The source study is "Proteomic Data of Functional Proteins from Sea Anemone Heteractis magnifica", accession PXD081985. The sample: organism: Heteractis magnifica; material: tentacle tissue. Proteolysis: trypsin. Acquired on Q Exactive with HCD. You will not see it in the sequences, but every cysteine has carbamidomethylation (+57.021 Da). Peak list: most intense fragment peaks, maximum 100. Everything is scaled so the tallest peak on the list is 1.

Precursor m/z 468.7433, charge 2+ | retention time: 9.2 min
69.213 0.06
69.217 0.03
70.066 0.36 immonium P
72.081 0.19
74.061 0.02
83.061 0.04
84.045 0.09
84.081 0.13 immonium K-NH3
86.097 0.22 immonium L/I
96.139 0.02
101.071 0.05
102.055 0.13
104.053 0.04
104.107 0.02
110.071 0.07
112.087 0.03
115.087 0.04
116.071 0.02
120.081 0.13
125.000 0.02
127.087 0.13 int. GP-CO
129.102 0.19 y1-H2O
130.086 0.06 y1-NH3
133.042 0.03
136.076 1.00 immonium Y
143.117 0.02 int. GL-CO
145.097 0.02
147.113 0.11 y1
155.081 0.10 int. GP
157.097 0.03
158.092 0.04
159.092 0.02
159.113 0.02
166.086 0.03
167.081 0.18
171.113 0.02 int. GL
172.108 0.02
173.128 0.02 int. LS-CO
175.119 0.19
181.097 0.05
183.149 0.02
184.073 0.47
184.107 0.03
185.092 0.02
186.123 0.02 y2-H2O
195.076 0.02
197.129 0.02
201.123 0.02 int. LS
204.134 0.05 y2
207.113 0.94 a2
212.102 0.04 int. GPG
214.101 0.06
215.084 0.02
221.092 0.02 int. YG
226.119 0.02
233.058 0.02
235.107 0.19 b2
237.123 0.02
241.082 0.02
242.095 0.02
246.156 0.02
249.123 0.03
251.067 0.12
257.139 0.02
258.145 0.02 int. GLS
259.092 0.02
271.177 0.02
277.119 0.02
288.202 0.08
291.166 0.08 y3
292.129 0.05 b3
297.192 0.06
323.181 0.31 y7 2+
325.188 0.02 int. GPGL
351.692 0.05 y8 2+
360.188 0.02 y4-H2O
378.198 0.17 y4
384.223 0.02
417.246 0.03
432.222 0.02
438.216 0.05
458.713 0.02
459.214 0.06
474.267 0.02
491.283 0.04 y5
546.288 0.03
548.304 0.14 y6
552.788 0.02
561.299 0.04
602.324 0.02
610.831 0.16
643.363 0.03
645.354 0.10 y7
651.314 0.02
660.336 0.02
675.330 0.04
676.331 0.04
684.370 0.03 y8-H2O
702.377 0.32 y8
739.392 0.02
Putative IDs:
  AYGPGLSSGK [0.99]
Modifications: none; Theoretical neutral mass: 935.4712 Da; Precursor mass error: +0.9 ppm; Matched intensity: 60%; Bonds covered: 8 of 9; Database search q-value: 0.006; Observed mass: 935.472 Da